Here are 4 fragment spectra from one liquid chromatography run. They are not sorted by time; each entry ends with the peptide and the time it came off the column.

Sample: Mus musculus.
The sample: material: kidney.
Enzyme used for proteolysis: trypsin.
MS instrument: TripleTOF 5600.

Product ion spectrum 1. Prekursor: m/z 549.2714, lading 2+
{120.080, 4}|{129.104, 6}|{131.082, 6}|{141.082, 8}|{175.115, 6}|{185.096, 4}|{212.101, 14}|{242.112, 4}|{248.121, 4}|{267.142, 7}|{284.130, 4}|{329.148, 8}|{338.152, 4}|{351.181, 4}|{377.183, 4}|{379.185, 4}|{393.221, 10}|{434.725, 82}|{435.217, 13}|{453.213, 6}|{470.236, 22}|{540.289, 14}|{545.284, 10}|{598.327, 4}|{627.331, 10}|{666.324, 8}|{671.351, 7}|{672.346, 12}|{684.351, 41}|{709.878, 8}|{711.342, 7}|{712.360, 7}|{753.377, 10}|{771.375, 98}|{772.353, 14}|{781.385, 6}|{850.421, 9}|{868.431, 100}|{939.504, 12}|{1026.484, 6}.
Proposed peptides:
#1 ASAPSGSFFAR - 0.99
Fragment ions: 868.431 = y8 | 771.375 = y7 | 434.725 = y8++ | 684.351 = y6 | 470.236 = y9++ | 212.101 = b3-H2O | 540.289 = y4 | 627.331 = y5 | 393.221 = y3 | 753.377 = y7-H2O | 850.421 = y8-H2O | 666.324 = y6-H2O | 1026.484 = y10 | 131.082 = a2 | 453.213 = b6-H2O | 120.080 = F immonium | 242.112 = PSG internal | 377.183 = y7-H2O++
Recorded at 32.9 min

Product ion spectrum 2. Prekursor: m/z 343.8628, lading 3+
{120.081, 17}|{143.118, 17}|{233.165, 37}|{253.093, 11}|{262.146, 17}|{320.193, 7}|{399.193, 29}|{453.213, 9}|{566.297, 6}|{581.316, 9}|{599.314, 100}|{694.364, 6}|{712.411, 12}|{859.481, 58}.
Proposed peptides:
#1 GLFISIHDK - 0.99
Fragment ions: 599.314 = y5 | 859.481 = y7 | 399.193 = y3 | 120.081 = F immonium | 143.118 = a2 | 712.411 = y6 | 253.093 = HD internal | 581.316 = y5-H2O
Recorded at 34.5 min

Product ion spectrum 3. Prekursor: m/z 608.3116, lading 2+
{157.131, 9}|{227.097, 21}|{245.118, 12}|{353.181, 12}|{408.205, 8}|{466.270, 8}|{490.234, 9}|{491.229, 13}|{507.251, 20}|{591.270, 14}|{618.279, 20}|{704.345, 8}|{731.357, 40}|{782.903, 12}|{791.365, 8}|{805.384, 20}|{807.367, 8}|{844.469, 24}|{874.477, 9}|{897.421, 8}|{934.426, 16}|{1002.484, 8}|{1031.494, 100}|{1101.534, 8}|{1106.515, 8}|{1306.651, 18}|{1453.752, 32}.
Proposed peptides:
#1 ALPETIEDAEK - 0.99
Fragment ions: 1031.494 = y9 | 805.384 = y7 | 507.251 = y9-H2O++ | 934.426 = y8 | 591.270 = y5 | 157.131 = a2 | 704.345 = y6
Recorded at 34.0 min

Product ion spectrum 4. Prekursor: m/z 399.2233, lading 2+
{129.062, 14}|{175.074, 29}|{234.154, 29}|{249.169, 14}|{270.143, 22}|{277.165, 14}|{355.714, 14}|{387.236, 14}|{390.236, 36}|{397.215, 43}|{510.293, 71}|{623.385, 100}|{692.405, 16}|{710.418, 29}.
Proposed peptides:
#1 SSLIYSK - 0.99
Fragment ions: 623.385 = y5 | 397.215 = y3 | 175.074 = b2 | 710.418 = y6 | 692.405 = y6-H2O | 355.714 = y6++
Recorded at 21.1 min